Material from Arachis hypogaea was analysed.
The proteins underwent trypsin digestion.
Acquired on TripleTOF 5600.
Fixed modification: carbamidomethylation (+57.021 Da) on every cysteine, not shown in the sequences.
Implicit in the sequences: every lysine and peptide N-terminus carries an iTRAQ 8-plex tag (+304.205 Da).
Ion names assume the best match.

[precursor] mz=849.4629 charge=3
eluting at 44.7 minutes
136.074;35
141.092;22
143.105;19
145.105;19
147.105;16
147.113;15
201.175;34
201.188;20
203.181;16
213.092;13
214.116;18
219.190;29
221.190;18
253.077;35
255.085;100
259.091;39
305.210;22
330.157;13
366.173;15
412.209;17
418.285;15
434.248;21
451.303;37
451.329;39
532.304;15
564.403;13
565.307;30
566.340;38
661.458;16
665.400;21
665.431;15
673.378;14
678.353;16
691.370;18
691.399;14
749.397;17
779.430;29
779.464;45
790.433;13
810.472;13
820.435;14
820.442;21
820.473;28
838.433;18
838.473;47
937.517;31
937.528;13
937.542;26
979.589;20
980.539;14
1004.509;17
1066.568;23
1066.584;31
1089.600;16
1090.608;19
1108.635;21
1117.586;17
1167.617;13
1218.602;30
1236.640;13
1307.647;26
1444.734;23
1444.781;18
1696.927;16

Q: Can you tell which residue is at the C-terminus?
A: K, that is, lysine.

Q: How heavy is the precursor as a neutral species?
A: Neutral mass = 3 × (m/z − 1.00728) = 2545.367 Da.

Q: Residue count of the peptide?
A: It contains 18 residues.

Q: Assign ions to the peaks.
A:
434.25 → b1
566.34 → y2
673.38 → b4-18
691.40 → b4
779.46 → y4
810.47 → a5
820.44 → b5-18
838.47 → b5
937.53 → b6
979.59 → y6
1066.57 → b7
1090.61 → y7-18
1108.64 → y7
1167.62 → b8
1236.64 → b9-18

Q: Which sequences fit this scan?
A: EGLSFVETSALESINVDK
Estimated probability: 99%

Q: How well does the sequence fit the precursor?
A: The error is -2.7 ppm relative to the theoretical m/z of 849.4652.

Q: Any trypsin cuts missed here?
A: There are none.